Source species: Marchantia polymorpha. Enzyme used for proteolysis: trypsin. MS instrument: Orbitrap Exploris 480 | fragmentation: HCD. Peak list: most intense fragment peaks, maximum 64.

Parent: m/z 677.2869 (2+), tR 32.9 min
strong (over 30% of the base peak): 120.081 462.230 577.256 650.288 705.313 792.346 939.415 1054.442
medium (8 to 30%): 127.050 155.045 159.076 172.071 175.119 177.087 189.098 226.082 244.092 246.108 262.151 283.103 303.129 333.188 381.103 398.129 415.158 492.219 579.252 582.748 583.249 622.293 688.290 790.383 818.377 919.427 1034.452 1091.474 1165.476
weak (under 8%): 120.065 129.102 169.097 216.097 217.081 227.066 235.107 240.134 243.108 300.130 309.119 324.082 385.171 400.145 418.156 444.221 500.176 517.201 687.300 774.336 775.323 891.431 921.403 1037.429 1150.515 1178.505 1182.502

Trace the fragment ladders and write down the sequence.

The precursor's neutral mass is 1352.559 Da, given m/z 677.2869 and charge 2+.

y series, C-terminal residue first, counted from water plus a proton (19.018):
y1 175.119: +156.101 = R
y2 262.151: +87.032 = S
y3 333.188: +71.037 = A
y4 462.230: +129.042 = E
y5 577.256: +115.026 = D
y6 705.313: +128.057 = Q
y7 792.346: +87.033 = S
y8 939.415: +147.069 = F
y9 1054.442: +115.027 = D
y10 1182.502: +128.060 = Q
MH+ minus the last y ion: 171.06 = tentatively G + N, order unknown

b ions: N-terminus first, starting mass one proton (1.007):
b2 172.071: +171.064 = tentatively G + N, order unknown
b3 300.130: +128.059 = Q
b4 415.158: +115.028 = D

Putting the steps together: {171.064}QDFSQDEASR. This is not a full sequence.

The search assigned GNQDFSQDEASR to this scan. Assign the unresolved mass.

171.064 = GN (calculated 171.064)
Whole peptide: calculated 1352.559 Da, measured 1352.559.

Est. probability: 99%
Marked peaks: 792.346 (y7) | 939.415 (y8) | 1054.442 (y9) | 705.313 (y6) | 577.256 (y5) | 462.230 (y4) | 120.081 (Imm-F) | 172.071 (b2) | 159.076 (int AS) | 333.188 (y3) | 283.103 (b3-NH3) | 244.092 (int QD) | 175.119 (y1) | 262.151 (y2) | 583.249 (y10-H2O++ isotope) | 155.045 (b2-NH3) | 582.748 (y10-H2O++) | 398.129 (b4-NH3) | 688.290 (y6-NH3) | 1165.476 (y10-NH3) | 415.158 (b4) | 1182.502 (y10) | 687.300 (y6-H2O) | 300.130 (b3) | 774.336 (y7-H2O) | 775.323 (y7-NH3) | 216.097 (int SQ) | 444.221 (y4-H2O) | 235.107 (int FS) | 921.403 (y8-H2O) | 243.108 (int NQ)